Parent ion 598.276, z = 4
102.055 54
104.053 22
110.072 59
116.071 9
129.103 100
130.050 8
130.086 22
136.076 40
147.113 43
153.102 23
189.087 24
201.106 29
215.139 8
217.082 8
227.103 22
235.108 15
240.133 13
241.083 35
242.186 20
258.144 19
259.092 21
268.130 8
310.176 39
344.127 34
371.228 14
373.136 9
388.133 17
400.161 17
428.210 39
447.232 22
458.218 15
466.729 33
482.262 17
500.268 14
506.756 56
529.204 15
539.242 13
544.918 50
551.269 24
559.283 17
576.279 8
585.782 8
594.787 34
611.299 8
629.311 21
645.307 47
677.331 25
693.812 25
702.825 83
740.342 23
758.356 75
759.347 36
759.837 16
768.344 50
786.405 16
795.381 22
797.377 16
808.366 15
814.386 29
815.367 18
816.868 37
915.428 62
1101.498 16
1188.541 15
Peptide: LKEEEEPMDTSSVTHTEHYK - confident, 99%
PTMs: none; Chemical formula: C101H156N26O39S; Monoisotopic mass: 2389.0744 Da; Cleavages seen: 17 of 19; From protein: Heterogeneous nuclear ribonucleoprotein R (HNRNPR, O43390); Residues: 12-31; Organism: Homo sapiens; Precursor neutral mass: 2389.075 Da
Fragment ions:
129.103  y1-H2O
702.825  y12^2
758.356  b6
915.428  y7
110.072  immonium H
102.055  immonium E
768.344  y13^2
544.918  y14^3
645.307  y11^2
147.113  y1
136.076  immonium Y
428.210  b7^2
310.176  y2
816.868  y14^2
759.347  y13-H2O^2
241.083  internal EE-H2O
344.127  internal PMD
594.787  y10^2
814.386  y6
677.331  y5
693.812  y12-H2O^2
189.087  internal TS
551.269  y9^2
740.342  b6-H2O
130.086  y1-NH3
227.103  internal EP
447.232  y3
104.053  immonium M
259.092  internal EE
629.311  b5
242.186  b2
258.144  internal KE
388.133  internal EEE
482.262  b4-H2O
759.837  y13-NH3^2
458.218  y7^2
808.366  y14-NH3^2
500.268  b4
371.228  b3
240.133  internal KE-H2O
217.082  internal DT
585.782  y10-H2O^2
611.299  b5-H2O
576.279  y4

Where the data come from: Sample from Homo sapiens. Sample details: material: cultured cells; method: SILAC triplex (light, medium, heavy), Q Exactive HCD DDA; mixed cell types: embryonic stem cells, embryonic stem cell-derived MSC, bone marrow-derived MSC; extract: chromatin-bound protein fraction; fraction: 2. Note that fragmentation was by HCD.